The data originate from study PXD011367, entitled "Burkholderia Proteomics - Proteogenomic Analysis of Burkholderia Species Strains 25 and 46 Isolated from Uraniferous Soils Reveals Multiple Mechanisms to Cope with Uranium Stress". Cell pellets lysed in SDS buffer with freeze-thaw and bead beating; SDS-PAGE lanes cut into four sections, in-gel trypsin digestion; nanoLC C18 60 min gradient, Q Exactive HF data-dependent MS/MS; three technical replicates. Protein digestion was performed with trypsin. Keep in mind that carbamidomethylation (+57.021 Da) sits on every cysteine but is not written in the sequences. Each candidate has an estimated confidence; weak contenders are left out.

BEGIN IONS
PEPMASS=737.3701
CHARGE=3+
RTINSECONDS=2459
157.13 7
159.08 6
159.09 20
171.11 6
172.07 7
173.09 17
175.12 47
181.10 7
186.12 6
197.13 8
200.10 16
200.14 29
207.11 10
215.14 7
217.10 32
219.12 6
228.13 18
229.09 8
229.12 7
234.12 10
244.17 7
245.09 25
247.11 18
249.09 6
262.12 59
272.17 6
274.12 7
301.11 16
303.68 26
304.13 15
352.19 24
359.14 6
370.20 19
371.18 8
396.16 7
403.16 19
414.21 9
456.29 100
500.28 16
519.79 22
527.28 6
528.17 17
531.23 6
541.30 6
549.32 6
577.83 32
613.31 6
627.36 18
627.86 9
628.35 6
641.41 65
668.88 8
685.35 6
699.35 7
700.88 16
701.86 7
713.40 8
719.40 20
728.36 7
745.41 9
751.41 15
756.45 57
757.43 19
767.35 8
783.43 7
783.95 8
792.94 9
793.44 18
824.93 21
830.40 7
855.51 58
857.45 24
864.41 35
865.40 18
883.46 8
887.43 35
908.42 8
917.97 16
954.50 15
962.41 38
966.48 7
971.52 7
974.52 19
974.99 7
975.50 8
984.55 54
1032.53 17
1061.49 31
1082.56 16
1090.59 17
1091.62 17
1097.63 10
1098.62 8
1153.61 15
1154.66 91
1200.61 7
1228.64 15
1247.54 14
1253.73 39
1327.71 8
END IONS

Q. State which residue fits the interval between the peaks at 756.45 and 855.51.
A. Delta = 99.06; match: valine (V) (residue mass 99.07).

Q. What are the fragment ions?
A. 456.29 = y4+, 1154.66 = y11+, 641.41 = y6+, 262.12 = b2+, 855.51 = y8+, 756.45 = y7+, 984.55 = y9+, 175.12 = y1+, 1253.73 = y12+, 577.83 = y11++, 245.09 = b2-NH3+, 824.93 = y15++, 247.11 = int. M(+15.99)V, 627.36 = y12++, 917.97 = y17++, 301.11 = int. NGE, 700.88 = y13++, 304.13 = int. M(+15.99)VG, 751.41 = y14++, 234.12 = a2+, 1097.63 = y10+, 792.94 = y15-CH4SO++, 229.09 = int. NN, 229.12 = int. EV, 974.99 = y18++, 172.07 = int. NG, 396.16 = int. FTM(+15.99), 966.48 = y18-NH3++, 186.12 = int. GK, 249.09 = int. TM(+15.99), 359.14 = b3-NH3+, 549.32 = y10++, 171.11 = int. GL, 219.12 = int. M(+15.99)V-CO

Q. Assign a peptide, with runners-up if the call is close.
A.
* FNNGEFTM(+15.99)VGLEVDGKPLAR: very high, 99%

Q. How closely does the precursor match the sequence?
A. Since the calculated m/z is 737.3685, the error works out to +2.1 ppm.

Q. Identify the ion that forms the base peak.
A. m/z 456.29 is assigned as y4+, that is, the last 4 residues (PLAR), charge 1+.